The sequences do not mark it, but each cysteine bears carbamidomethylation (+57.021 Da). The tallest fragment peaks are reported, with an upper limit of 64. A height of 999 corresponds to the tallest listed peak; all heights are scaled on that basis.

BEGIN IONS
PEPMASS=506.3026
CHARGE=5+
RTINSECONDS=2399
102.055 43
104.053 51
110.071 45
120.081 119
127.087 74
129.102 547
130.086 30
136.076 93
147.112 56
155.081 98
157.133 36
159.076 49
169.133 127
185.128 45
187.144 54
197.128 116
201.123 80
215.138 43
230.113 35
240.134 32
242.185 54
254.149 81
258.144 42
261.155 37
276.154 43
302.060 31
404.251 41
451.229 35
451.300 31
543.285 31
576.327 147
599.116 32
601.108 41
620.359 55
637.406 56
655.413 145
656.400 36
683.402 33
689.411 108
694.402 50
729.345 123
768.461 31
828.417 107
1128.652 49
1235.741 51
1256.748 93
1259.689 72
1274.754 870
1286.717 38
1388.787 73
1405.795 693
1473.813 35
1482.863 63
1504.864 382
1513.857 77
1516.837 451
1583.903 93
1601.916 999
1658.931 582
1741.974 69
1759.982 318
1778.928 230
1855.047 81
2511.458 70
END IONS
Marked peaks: 147.112 y1 +K | 276.154 y2 +E | 404.251 y3 +K | 1274.754 y10 | 1405.795 y11 +M | 1504.864 y12 +V | 1601.916 y13 +P | 1658.931 y14 +G | 1759.982 y15 +T | 242.185 b2 +LK | 655.413 b6 | 129.102 y1-H2O | 130.086 y1-NH3 | 258.144 y2-H2O | 1256.748 y10-H2O | 694.402 y11-H2O^2 | 1583.903 y13-H2O | 1741.974 y15-H2O | 1855.047 y16-H2O | 169.133 b3-H2O^2 | 637.406 b6-H2O | 127.087 int. GP-CO | 155.081 int. GP | 157.133 int. LA-CO | 159.076 int. TG | 185.128 int. LA | 187.144 int. LT-CO | 197.128 int. PV | 215.138 int. LT | 230.113 int. TQ | 254.149 int. GPV | 102.055 immonium E | 104.053 immonium M | 136.076 immonium Y
Proposed peptides:
* LKLATQLTGPVMPIRNVYKKEK | 0.99
Modified residues: none
Theoretical neutral mass: 2526.4720 Da
Precursor error: +1.8 ppm
Bond coverage: 11 of 21
Protein match: Large ribosomal subunit protein eL13 (Rpl13, P47963)
Protein positions: 144-165
Protein's organism: Mus musculus
Precursor neutral mass: 2526.477 Da
Order not fixed by the main ion series: L1-K2, L3-Q6, P13-K19

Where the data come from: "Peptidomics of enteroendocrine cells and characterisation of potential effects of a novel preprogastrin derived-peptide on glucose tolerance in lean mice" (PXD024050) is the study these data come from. Organism(s): Mus musculus. The workflow contained no protease digestion step. Instrument used: Q Exactive.